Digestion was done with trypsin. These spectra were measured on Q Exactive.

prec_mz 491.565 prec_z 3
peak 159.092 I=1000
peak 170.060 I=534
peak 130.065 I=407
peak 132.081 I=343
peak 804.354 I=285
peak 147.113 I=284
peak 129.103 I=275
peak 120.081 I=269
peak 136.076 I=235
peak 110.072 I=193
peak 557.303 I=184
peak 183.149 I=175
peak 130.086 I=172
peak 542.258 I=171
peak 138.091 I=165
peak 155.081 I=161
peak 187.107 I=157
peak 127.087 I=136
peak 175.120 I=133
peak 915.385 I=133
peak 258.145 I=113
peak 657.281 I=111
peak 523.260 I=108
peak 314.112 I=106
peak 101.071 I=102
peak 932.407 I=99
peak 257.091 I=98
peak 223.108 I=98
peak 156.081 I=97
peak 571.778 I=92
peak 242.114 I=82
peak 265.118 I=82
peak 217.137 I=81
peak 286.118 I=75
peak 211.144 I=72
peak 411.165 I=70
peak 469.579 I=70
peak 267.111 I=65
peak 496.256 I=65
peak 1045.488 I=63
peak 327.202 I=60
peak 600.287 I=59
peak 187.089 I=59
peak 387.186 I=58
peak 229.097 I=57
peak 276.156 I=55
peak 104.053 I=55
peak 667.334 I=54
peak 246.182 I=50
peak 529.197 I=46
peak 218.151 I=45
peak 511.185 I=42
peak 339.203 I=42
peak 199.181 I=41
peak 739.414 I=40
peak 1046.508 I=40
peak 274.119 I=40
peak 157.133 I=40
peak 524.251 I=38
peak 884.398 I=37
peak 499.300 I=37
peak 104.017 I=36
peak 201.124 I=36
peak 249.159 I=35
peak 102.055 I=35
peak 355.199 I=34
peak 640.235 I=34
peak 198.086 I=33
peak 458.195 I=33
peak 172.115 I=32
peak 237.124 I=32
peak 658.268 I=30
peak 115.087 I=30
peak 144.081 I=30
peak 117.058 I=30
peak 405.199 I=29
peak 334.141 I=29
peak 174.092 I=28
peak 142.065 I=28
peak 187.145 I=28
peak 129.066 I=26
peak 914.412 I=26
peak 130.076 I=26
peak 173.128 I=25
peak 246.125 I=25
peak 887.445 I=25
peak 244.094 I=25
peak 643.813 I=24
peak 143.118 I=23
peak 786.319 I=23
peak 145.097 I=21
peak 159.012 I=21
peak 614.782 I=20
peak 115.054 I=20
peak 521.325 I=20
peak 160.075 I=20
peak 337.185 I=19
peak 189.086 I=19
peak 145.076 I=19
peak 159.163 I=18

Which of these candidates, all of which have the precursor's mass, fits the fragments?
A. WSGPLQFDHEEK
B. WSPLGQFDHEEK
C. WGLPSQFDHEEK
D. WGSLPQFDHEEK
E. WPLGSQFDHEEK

Answer: A

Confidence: 99%
Assigned peaks:
mz,ion
101.071,Q immonium
102.055,E immonium
110.072,H immonium
120.081,F immonium
129.103,y(1)-H2O+
130.086,y(1)-NH3+
147.113,y(1)+
159.092,W immonium
242.114,int SGP
246.125,a(2)+
258.145,y(2)-H2O+
274.119,b(2)+
276.156,y(2)+
339.203,int PLQ
355.199,int SGPL
387.186,y(3)-H2O+
405.199,y(3)+
458.195,y(7)-NH3++
524.251,y(4)-H2O+
542.258,y(4)+
571.778,y(9)++
600.287,y(10)++
643.813,y(11)++
657.281,y(5)+
804.354,y(6)+
914.412,b(8)-NH3+
915.385,y(7)-NH3+
932.407,y(7)+
1045.488,y(8)+